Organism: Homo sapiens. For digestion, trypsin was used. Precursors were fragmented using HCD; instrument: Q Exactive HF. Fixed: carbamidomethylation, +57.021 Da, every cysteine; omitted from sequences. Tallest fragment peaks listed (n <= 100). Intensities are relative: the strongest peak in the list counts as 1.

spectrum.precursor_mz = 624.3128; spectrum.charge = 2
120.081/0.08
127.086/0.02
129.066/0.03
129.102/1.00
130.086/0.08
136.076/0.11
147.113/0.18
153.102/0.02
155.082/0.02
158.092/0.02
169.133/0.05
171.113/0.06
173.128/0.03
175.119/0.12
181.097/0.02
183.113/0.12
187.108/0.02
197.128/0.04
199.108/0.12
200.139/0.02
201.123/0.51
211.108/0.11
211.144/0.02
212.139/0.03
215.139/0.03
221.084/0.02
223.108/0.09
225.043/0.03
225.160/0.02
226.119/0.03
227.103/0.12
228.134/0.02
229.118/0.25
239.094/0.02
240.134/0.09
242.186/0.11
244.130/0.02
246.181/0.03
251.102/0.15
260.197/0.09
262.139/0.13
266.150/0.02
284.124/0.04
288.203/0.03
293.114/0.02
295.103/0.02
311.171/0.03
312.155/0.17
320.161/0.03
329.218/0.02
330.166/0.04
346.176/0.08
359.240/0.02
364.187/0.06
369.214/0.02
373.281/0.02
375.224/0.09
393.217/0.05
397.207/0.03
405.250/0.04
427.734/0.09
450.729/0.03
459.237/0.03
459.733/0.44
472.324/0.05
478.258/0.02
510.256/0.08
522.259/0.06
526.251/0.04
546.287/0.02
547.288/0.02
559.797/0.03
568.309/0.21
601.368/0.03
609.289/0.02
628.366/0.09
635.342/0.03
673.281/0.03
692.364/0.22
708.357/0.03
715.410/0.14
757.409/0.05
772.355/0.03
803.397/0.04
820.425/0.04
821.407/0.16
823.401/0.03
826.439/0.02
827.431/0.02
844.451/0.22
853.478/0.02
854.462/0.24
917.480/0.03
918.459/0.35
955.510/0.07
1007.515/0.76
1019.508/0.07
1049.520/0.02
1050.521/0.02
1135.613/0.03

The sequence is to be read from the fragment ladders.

A neutral mass of 1246.611 Da follows from the precursor at m/z 624.3128 with charge 2+.

Take water plus a proton (19.018) as the start and read the y series from the C-terminus:
y1 147.113: +128.095 = K
y2 246.181: +99.068 = V
y3 393.217: +147.036 = M(+15.99)
y4 522.259: +129.042 = perhaps E
y5 635.342: +113.083 = L/I
y6 692.364: +57.022 = G
y7 821.407: +129.043 = E
y8 918.459: +97.052 = P
y9 1019.508: +101.049 = T
MH+ minus the last y ion: 228.11 = a gap, perhaps D + L/I, or E + V, or M + P

Here is the b series, read from the N-terminus and starting from a proton (1.007):
b2 229.118: +228.111 = a gap, perhaps D + L/I, or E + V, or M + P
b3 330.166: +101.048 = T

That gives [gap 228.111]TPEGL[gap 129.042]M[Oxidation]VK; these steps do not settle the rest. L is written for L/I.

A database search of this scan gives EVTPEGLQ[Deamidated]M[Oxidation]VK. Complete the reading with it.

The gap of 228.111 is EV, calculated 228.111.
The gap of 129.042 is Q[Deamidated], calculated 129.043.
The peptide's calculated mass is 1246.612 Da.

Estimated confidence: 0.99
Ion assignments: 129.102 y1-H2O, 130.086 y1-NH3, 147.113 y1, 201.123 a2, 211.108 b2-H2O, 229.118 b2, 246.181 y2, 284.124 int PEG, 312.155 b3-H2O, 329.218 y3-CH4SO, 330.166 b3, 393.217 y3, 397.207 int PEGL, 427.734 y8-CH4SO²⁺, 450.729 y8-H2O²⁺, 459.733 y8²⁺, 478.258 y9-CH4SO²⁺, 510.256 y9²⁺, 522.259 y4, 526.251 int PEGLQ[Deamidated], 559.797 y10²⁺, 628.366 y6-CH4SO, 635.342 y5, 673.281 int PEGLQ[Deamidated]M[Oxidation], 692.364 y6, 708.357 b7-H2O, 757.409 y7-CH4SO, 803.397 y7-H2O, 821.407 y7, 854.462 y8-CH4SO, 918.459 y8, 955.510 y9-CH4SO, 1019.508 y9